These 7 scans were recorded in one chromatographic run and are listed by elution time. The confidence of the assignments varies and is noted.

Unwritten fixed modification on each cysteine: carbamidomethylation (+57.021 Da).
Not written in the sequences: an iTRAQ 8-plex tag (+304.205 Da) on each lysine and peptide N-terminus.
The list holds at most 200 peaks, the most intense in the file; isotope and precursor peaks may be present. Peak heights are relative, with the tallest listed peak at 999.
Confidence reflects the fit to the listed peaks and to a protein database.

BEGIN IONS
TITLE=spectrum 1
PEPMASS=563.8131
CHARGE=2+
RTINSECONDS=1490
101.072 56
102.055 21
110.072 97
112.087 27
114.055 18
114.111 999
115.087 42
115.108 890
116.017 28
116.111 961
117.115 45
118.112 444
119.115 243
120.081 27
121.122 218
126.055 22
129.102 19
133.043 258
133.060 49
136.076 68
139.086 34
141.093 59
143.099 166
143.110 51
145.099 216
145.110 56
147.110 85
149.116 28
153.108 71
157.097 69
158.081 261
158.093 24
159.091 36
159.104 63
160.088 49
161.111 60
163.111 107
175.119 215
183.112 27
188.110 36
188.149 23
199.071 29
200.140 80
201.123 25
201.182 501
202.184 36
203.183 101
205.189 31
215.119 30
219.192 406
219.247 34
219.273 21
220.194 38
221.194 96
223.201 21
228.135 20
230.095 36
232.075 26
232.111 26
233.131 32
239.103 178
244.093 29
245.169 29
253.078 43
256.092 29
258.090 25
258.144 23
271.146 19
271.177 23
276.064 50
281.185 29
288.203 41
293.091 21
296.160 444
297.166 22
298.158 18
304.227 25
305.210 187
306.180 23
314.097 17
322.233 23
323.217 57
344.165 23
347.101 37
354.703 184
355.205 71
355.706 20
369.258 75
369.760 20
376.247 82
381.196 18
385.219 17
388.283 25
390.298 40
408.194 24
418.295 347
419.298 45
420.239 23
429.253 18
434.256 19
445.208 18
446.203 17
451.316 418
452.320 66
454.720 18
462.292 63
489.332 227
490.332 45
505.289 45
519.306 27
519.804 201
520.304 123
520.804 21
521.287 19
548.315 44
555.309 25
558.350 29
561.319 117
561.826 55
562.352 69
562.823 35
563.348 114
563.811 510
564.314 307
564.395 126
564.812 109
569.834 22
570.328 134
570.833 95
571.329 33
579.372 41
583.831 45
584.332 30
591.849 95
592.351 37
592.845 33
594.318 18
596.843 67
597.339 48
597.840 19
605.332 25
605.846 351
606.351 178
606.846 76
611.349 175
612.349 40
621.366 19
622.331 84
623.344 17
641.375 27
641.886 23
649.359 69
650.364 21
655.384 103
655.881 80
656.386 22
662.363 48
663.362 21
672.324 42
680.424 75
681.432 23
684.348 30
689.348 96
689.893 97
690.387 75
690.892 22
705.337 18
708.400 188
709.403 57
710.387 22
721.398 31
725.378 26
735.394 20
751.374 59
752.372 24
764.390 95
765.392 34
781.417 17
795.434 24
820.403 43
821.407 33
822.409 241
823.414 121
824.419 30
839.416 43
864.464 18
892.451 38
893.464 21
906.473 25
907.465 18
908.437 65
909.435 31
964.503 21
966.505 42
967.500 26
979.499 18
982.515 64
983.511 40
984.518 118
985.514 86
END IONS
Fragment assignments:
175.119 y1 +R
288.203 y2 +L
622.331 y5 +GYN
751.374 y6 +E
376.247 b1 +A
505.289 b2 +E
725.378 b4 +GY
839.416 b5 +N
158.093 y1-NH3
271.177 y2-NH3
385.219 y3-NH3
563.811 p(2+)
102.055 E immonium
112.087 R-NH3 immonium
136.076 Y immonium
114.111 tag reporter
115.108 tag reporter
116.111 tag reporter
117.115 tag reporter
118.112 tag reporter
119.115 tag reporter
121.122 tag reporter
564.314 p(2+) M+1
564.812 p(2+) M+2
752.372 y6 M+1
Likeliest peptide: AEGYNLR
Est. probability: 0.55
Could also be: something else [0.45]
Looks chimeric with: LACDQSPCK (3+, m/z 562.96): y1 451.316, b2 489.332, y2 611.349, y3 708.400, b4 764.390, y4 795.434, b5 892.451

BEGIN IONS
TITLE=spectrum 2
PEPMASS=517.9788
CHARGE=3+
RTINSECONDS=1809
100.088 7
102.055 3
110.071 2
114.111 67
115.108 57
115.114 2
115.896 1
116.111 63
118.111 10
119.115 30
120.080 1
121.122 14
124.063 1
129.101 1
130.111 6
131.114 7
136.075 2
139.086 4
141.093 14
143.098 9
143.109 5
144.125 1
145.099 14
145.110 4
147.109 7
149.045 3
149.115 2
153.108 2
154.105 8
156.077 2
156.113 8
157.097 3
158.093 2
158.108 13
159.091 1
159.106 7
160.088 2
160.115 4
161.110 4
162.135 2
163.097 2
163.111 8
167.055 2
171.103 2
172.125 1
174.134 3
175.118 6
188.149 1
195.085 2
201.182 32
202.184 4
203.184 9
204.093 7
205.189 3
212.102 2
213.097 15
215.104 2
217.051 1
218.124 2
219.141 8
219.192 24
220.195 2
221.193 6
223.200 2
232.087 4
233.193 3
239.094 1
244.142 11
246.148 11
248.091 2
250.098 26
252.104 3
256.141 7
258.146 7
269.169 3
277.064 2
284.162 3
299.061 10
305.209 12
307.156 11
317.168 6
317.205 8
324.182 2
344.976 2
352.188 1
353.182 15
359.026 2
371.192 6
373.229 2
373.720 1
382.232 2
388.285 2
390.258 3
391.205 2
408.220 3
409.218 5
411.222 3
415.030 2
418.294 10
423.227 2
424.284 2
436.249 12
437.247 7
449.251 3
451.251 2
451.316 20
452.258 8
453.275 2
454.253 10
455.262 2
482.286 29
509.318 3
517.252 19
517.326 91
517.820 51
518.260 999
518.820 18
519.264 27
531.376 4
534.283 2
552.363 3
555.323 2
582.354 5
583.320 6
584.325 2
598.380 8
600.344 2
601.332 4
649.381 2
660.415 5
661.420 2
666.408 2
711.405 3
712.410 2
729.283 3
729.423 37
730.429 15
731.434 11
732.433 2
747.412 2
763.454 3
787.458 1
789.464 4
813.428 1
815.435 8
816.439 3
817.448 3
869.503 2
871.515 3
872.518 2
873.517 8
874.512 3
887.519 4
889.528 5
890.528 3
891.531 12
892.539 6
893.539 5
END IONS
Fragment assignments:
451.316 y1 +K
552.363 y2 +T
666.408 y3 +N
763.454 y4 +P
382.232 y4(2+)
418.294 b1 +I
531.376 b2 +I
660.415 b3 +E
789.464 b4 +E
649.381 y3-NH3
373.229 y4-H2O(2+)
373.720 y4-NH3(2+)
102.055 E immonium
305.209 whole tag
114.111 tag reporter
115.108 tag reporter
115.114 tag reporter
116.111 tag reporter
118.111 tag reporter
119.115 tag reporter
121.122 tag reporter
661.420 b3 M+1
Likeliest peptide: IIEEPNTK
Est. probability: 0.90

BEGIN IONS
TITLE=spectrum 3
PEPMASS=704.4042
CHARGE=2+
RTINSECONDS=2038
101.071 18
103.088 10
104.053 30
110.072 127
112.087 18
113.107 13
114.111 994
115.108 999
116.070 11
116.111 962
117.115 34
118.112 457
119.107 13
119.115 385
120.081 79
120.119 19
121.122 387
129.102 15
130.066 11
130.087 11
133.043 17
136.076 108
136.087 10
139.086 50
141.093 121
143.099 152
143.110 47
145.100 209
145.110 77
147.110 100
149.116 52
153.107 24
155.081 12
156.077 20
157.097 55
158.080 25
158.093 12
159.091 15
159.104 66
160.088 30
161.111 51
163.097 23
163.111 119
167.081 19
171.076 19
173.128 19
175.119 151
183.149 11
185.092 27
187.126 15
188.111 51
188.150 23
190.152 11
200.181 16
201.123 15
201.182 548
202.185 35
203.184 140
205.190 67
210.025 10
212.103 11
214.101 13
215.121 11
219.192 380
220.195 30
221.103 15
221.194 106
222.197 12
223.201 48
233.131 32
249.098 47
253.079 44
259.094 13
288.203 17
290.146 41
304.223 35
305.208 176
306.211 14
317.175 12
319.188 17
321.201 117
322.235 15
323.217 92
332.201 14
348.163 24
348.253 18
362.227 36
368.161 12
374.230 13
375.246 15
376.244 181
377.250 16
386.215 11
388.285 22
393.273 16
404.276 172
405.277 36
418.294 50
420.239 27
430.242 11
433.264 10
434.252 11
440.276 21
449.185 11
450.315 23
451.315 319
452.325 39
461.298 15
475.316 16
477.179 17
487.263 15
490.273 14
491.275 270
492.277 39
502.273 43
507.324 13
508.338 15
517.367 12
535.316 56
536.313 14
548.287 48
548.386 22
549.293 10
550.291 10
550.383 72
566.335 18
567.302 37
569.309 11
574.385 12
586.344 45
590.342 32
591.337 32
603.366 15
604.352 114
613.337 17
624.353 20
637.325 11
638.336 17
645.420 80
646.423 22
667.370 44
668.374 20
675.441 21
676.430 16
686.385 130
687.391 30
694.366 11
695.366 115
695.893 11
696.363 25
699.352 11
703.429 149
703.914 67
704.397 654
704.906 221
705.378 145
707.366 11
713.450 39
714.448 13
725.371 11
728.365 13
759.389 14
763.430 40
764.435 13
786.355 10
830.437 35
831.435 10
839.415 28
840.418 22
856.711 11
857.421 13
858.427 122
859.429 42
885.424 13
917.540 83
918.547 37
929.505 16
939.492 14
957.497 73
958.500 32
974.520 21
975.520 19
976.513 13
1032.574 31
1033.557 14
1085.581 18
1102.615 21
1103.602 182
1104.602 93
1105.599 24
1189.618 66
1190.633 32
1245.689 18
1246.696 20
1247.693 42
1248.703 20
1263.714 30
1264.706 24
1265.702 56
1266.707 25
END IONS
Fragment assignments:
451.315 y1 +K
550.383 y2 +V
713.450 y3 +Y
917.540 y5 +GF
1032.574 y6 +D
376.244 b1 +A
491.275 b2 +D
548.287 b3 +G
695.366 b4 +F
858.427 b5 +Y
957.497 b6 +V
939.492 b6-H2O
348.253 a1
667.370 a4
830.437 a5
929.505 a6
695.893 p-NH3(2+)
368.161 int. GFY
136.076 Y immonium
113.107 tag reporter
114.111 tag reporter
115.108 tag reporter
116.111 tag reporter
117.115 tag reporter
118.112 tag reporter
119.107 tag reporter
119.115 tag reporter
120.119 tag reporter
121.122 tag reporter
377.250 b1 M+1
492.277 b2 M+1
549.293 b3 M+1
668.374 a4 M+1
696.363 b4 M+1
714.448 y3 M+1
831.435 a5 M+1
859.429 b5 M+1
918.547 y5 M+1
958.500 b6 M+1
Likeliest peptide: ADGFYVK
Est. probability: 0.70
Could also be: something else [0.30]

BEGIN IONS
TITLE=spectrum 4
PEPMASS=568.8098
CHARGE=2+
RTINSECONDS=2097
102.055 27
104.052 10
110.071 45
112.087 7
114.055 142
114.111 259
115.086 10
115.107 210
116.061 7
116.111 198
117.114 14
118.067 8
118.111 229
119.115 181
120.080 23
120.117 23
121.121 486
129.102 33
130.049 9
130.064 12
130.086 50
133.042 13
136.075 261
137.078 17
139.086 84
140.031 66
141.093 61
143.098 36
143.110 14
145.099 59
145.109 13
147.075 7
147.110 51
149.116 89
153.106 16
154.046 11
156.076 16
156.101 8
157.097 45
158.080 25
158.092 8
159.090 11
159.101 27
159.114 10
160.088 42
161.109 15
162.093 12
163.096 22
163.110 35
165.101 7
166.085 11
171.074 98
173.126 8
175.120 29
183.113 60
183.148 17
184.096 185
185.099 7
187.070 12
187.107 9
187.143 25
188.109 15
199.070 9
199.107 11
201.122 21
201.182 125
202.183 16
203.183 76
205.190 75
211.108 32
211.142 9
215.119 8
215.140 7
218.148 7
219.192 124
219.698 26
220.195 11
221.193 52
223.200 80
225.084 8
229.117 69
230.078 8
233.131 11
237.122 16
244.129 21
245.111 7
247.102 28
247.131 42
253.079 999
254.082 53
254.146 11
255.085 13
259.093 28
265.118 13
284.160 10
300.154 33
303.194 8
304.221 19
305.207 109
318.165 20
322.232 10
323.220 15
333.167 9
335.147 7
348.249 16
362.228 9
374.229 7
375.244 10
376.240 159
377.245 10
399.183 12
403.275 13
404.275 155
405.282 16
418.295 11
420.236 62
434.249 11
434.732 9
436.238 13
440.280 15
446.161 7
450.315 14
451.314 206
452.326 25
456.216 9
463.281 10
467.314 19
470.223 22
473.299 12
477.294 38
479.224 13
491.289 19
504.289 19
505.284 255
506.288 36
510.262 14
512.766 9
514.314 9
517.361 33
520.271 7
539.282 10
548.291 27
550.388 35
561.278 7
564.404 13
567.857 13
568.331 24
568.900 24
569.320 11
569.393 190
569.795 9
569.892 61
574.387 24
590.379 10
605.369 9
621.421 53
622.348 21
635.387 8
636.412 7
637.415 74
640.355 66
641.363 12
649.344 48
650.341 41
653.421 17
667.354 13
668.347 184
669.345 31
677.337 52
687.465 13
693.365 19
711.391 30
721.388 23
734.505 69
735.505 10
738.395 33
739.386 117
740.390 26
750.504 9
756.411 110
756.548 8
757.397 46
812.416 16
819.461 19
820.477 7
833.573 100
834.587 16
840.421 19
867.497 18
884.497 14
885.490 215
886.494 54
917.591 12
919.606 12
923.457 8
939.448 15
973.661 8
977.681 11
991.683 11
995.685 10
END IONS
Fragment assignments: none
Likeliest peptide: no peptide assigned

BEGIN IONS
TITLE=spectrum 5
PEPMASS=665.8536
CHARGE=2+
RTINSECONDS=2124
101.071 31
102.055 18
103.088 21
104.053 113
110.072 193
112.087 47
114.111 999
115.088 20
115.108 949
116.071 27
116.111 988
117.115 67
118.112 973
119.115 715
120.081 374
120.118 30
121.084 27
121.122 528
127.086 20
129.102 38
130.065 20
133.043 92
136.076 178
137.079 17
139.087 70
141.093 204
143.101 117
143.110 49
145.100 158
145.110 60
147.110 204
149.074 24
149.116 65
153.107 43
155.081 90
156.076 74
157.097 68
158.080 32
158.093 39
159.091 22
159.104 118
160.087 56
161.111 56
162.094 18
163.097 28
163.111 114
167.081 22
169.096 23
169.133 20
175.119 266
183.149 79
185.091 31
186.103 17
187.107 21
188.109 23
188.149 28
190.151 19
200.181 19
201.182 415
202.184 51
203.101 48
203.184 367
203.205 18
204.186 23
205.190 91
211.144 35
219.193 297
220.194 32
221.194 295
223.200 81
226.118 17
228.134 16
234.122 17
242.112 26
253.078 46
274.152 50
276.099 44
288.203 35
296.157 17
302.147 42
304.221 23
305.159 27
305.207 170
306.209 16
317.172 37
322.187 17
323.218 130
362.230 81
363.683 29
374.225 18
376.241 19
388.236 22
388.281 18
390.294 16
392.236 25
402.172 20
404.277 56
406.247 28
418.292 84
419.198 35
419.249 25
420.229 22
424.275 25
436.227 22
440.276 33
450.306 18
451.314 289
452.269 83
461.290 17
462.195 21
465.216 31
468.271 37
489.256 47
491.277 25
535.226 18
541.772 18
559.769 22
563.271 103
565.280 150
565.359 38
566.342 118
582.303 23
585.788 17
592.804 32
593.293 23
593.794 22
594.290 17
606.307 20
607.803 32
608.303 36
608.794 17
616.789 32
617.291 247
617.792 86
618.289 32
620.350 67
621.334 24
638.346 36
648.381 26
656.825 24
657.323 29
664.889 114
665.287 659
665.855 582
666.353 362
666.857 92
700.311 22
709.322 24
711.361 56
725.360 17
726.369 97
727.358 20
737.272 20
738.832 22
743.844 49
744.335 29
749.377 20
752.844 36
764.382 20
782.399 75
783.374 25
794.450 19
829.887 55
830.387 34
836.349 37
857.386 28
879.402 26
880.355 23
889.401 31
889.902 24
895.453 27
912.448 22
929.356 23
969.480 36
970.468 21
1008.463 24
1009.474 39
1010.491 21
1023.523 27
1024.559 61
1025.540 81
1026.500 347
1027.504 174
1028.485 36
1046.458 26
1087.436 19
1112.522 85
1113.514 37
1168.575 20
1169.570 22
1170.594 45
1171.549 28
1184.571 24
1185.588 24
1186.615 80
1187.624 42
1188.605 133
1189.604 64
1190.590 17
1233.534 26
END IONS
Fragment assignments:
175.119 y1 +R
322.187 y2 +F
436.227 y3 +N
620.350 y5 +AI
969.480 y8 +GYE
362.230 b1 +G
711.361 b4 +GYE
782.399 b5 +A
158.093 y1-NH3
305.159 y2-NH3
764.382 b5-H2O
665.855 p(2+)
102.055 E immonium
112.087 R-NH3 immonium
136.076 Y immonium
114.111 tag reporter
115.108 tag reporter
116.111 tag reporter
117.115 tag reporter
118.112 tag reporter
119.115 tag reporter
120.118 tag reporter
121.122 tag reporter
137.079 Y immonium M+1
666.353 p(2+) M+1
666.857 p(2+) M+2
Likeliest peptide: GGYEAINFR
Est. probability: 0.50
Could also be: something else [0.50]

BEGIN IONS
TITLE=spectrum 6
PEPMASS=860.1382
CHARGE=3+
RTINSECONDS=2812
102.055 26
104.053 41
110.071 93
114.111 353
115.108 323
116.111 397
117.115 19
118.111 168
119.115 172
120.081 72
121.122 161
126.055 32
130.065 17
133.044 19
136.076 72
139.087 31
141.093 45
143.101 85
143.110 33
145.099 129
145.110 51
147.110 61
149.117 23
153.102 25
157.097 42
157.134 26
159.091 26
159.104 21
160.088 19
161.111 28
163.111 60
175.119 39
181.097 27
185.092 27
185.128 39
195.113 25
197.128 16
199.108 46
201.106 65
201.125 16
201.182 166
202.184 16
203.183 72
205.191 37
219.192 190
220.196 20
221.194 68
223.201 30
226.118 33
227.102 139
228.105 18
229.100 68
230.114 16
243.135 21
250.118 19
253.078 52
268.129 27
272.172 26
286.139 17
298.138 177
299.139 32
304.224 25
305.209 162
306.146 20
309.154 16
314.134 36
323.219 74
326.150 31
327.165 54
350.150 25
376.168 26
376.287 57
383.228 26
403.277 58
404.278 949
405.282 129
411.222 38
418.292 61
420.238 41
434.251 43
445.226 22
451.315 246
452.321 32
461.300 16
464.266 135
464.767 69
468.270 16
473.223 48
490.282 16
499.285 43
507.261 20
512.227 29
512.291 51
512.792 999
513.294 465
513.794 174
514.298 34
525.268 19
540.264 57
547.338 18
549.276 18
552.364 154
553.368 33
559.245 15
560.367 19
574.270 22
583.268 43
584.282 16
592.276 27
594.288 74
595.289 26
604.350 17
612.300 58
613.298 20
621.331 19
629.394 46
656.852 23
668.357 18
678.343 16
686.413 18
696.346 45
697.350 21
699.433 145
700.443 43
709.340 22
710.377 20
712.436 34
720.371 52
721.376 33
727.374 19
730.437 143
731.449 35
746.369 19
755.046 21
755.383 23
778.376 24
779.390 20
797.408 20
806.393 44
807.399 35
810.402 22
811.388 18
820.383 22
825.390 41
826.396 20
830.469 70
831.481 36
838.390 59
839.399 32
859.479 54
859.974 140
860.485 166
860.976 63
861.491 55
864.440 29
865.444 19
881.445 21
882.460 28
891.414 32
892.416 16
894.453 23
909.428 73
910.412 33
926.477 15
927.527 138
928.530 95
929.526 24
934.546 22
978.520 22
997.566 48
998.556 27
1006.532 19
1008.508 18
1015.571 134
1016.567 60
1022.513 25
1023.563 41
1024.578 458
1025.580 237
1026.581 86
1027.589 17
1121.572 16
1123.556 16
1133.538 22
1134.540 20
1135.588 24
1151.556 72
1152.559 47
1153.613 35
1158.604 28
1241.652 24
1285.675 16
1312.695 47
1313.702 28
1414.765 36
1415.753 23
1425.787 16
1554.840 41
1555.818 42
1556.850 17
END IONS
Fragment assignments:
451.315 y1 +K
552.364 y2 +T
699.433 y3 +F
830.469 y4 +M
927.527 y5 +P
464.266 y5(2+)
1024.578 y6 +P
512.792 y6(2+)
1153.613 y7 +E
404.278 b1 +V
629.394 b3 +PQ
730.437 b4 +T
1015.571 b7 +PTS
1241.652 b9 +PE
1312.695 b10 +A
1425.787 b11 +L
1554.840 b12 +E
1135.588 y7-H2O
712.436 b4-H2O
997.566 b7-H2O
998.556 b7-NH3
376.287 a1
157.097 int. SP-CO
157.134 int. AL-CO
181.097 int. TP-H2O
185.092 int. SP
185.128 int. AL
195.113 int. PP
199.108 int. TP
201.106 int. PM-CO
226.118 int. PQ
227.102 int. PE
229.100 int. PM
230.114 int. QT
243.135 int. LE
268.129 int. PTS-H2O
286.139 int. PTS
298.138 int. PEA
309.154 int. PQT-H2O
314.134 int. SPE
326.150 int. PPM
327.165 int. PQT
376.168 int. PMF
411.222 int. PEAL
473.223 int. PPMF
525.268 int. PQTPT
540.264 int. PEALE
574.270 int. PPMFT
583.268 int. PTSPEA
612.300 int. PQTPTS
102.055 E immonium
104.053 M immonium
305.209 whole tag
114.111 tag reporter
115.108 tag reporter
116.111 tag reporter
117.115 tag reporter
118.111 tag reporter
119.115 tag reporter
121.122 tag reporter
228.105 int. PE M+1
299.139 int. PEA M+1
405.282 b1 M+1
452.321 y1 M+1
464.767 y5(2+) M+1
513.294 y6(2+) M+1
513.794 y6(2+) M+2
514.298 y6(2+) M+3
553.368 y2 M+1
613.298 int. PQTPTS M+1
700.443 y3 M+1
928.530 y5 M+1
929.526 y5 M+2
1016.567 b7 M+1
1025.580 y6 M+1
1026.581 y6 M+2
1027.589 y6 M+3
1313.702 b10 M+1
Likeliest peptide: VPQTPTSPEALEPPMFTK
Est. probability: 0.99

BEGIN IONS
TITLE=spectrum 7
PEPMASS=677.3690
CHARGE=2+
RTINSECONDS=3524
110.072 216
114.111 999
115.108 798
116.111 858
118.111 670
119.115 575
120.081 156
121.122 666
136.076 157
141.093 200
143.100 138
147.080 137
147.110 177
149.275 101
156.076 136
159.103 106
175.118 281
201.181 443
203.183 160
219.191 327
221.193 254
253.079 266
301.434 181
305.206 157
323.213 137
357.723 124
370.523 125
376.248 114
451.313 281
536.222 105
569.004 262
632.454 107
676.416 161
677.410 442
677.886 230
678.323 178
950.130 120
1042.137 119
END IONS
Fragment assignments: none
Likeliest peptide: unknown

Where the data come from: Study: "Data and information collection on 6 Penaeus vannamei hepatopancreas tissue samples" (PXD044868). Origin (species): Penaeus vannamei. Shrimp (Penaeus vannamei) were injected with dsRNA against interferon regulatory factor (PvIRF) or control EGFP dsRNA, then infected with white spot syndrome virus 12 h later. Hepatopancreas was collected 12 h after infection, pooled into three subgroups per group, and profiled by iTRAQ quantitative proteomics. Experimental condition: material: hepatopancreas; treatment: white spot syndrome virus infection; time: 12 h post infection. Enzymatic digestion was performed using trypsin. Note that the instrument was Q Exactive HF.